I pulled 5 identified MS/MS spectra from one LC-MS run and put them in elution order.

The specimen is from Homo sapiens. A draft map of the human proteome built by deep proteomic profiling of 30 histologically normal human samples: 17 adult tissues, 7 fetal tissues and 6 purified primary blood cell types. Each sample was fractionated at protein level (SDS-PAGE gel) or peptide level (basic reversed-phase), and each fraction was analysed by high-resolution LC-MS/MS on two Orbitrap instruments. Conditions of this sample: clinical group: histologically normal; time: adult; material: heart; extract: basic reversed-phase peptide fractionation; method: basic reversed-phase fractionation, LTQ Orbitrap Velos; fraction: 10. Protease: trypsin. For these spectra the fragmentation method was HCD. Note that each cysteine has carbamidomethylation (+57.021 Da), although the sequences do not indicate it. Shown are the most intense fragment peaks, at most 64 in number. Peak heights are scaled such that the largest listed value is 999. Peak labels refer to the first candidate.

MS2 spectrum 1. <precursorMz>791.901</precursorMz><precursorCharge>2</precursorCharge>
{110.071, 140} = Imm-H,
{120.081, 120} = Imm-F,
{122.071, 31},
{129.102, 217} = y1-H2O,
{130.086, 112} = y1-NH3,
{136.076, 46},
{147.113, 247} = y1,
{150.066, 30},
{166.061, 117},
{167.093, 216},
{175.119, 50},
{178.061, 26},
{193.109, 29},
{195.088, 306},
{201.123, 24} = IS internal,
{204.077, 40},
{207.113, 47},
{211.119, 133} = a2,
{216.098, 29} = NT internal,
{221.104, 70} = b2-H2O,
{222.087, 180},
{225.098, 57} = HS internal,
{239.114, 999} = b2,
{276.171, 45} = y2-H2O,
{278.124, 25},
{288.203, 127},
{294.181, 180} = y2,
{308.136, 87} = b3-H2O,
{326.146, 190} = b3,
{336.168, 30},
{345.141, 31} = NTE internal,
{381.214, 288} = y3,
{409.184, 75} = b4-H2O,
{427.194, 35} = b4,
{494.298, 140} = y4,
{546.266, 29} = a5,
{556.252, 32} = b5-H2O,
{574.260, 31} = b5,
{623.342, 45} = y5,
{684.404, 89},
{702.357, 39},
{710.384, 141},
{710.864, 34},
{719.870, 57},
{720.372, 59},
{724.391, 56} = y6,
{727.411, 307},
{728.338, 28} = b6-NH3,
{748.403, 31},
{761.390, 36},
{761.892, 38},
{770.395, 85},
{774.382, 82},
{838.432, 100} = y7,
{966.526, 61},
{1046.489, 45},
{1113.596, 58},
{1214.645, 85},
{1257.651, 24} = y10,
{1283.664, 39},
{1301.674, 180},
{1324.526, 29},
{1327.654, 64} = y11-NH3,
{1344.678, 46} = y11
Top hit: THSTFK[Carbamyl]NTEISFK [99%]
Observed mass: 1581.787 Da

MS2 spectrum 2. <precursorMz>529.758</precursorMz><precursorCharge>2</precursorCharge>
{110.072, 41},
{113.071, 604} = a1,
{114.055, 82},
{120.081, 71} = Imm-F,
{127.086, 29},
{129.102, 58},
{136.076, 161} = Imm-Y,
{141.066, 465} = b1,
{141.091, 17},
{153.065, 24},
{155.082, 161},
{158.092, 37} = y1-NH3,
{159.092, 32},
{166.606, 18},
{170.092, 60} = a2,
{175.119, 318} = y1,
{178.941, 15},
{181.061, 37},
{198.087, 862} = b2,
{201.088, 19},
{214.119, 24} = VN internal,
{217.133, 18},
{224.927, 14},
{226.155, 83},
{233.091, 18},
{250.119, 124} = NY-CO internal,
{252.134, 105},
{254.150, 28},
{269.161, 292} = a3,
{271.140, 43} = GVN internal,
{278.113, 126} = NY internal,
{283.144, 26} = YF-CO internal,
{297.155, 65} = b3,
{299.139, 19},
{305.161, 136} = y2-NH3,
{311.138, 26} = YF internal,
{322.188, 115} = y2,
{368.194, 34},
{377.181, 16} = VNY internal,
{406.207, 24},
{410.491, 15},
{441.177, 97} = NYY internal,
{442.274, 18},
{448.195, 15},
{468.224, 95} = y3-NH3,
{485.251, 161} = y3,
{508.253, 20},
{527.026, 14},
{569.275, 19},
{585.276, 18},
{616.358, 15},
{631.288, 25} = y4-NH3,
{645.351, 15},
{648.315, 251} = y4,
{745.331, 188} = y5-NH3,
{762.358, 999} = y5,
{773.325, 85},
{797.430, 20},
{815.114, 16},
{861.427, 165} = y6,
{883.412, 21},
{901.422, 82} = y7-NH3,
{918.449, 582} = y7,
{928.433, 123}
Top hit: [Carbamyl]-PGVNYYFR [99%]
Observed mass: 1057.501 Da

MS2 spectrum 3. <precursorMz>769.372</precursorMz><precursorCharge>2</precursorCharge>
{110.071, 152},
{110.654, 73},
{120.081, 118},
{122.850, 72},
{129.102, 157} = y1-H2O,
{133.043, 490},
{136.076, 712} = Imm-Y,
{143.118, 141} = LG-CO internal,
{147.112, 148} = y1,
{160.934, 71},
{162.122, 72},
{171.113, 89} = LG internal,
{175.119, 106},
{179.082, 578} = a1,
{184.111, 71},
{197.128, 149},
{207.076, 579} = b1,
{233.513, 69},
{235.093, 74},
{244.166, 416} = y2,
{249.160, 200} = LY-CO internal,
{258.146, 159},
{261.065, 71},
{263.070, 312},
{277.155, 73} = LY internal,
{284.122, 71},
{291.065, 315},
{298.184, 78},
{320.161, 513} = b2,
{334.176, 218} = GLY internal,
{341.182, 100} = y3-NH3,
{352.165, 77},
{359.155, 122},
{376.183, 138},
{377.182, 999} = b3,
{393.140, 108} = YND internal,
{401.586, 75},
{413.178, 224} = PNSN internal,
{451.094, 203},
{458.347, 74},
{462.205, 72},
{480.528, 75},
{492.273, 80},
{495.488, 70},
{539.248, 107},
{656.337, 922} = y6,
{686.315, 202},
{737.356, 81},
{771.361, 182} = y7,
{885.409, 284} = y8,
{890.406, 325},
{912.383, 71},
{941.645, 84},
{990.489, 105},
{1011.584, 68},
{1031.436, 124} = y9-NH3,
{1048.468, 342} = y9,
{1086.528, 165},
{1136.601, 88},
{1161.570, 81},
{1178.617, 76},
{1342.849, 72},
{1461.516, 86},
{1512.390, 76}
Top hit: [Carbamyl]-YLGLYNDPNSNPK [99%]
Observed mass: 1536.729 Da

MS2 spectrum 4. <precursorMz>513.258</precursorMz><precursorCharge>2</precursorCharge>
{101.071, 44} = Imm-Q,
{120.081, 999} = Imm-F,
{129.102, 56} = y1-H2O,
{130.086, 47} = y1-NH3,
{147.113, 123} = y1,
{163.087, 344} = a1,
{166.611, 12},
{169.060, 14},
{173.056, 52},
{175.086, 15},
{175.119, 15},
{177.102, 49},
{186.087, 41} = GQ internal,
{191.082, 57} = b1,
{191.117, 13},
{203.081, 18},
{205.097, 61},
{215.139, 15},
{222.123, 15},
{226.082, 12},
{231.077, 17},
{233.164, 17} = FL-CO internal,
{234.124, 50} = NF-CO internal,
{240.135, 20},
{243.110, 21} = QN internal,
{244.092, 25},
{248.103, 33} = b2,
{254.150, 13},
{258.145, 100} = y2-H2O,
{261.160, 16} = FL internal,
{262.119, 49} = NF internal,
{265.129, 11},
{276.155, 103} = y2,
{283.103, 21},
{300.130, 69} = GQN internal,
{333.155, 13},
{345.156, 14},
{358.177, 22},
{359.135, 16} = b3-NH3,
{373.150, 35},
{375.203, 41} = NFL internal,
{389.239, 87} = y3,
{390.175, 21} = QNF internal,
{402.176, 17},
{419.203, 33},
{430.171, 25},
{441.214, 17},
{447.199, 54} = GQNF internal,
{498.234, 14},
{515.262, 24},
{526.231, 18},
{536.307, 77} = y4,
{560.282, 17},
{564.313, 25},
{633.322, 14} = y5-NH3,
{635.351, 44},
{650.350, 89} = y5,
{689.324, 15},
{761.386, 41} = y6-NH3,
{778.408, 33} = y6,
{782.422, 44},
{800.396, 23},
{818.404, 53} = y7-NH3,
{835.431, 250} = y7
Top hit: [Carbamyl]-FGQNFLEK [99%]
Observed mass: 1024.501 Da

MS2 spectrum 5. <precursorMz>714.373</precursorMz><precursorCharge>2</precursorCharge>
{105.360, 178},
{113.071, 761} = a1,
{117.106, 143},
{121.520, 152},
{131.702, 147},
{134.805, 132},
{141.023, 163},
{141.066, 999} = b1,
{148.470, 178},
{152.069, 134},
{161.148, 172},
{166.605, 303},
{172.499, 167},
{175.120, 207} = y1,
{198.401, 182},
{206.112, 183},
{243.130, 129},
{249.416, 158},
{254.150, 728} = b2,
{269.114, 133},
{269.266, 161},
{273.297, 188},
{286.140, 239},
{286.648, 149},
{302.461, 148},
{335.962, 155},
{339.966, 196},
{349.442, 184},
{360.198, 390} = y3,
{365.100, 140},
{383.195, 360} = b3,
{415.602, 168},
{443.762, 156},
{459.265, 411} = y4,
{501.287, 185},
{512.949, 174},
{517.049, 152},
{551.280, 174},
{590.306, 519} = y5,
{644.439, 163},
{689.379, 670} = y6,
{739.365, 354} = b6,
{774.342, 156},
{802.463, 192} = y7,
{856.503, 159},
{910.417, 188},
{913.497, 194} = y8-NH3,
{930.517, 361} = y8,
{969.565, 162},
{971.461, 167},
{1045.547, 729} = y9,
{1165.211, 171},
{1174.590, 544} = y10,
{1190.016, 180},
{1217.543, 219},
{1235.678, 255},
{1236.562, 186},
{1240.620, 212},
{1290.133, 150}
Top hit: [Carbamyl]-PLEDQLVMVGQR [99%]
Observed mass: 1426.731 Da